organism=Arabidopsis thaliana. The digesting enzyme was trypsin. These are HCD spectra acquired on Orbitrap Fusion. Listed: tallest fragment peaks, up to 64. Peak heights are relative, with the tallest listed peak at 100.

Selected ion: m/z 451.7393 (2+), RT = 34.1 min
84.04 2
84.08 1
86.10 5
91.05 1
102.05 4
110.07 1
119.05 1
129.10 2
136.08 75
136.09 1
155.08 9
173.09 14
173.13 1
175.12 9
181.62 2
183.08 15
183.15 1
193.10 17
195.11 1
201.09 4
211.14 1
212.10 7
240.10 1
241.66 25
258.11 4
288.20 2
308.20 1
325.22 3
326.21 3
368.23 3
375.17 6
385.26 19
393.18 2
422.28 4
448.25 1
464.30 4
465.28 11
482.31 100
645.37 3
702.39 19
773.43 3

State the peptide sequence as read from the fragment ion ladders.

Converting the precursor at m/z 451.7393 (2+) to neutral mass gives 901.464 Da.

In the y series, reading runs from the C-terminus and begins at water plus a proton (19.018):
y1 175.12: +156.10 = R
y2 288.20: +113.08 = L/I
y3 385.26: +97.06 = P
y4 482.31: +97.05 = P
y5 645.37: +163.06 = Y
y6 702.39: +57.02 = G
y7 773.43: +71.04 = A
Delta (MH+ - last y): 129.04 = E

Reading from the N-terminal end, the b series starts at a proton (1.007):
b2 201.09: +200.08 = a gap that may be A + E (this step gives no order)
b3 258.11: +57.02 = G

matched_peptide = EAGYPPLR; calculated_mass = 901.466 Da. Caveat: nothing in these steps tells L from I.

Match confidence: 99%
Assignments: 84.04: Imm-E-H2O, 86.10: Imm-L/I, 102.05: a1, 136.08: Imm-Y, 173.09: a2, 175.12: y1, 183.08: b2-H2O, 183.15: int PL-CO, 195.11: int PP, 201.09: b2, 211.14: int PL, 240.10: b3-H2O, 241.66: y4++, 258.11: b3, 288.20: y2, 308.20: int PPL, 368.23: y3-NH3, 385.26: y3, 464.30: y4-H2O, 465.28: y4-NH3, 482.31: y4, 645.37: y5, 702.39: y6, 773.43: y7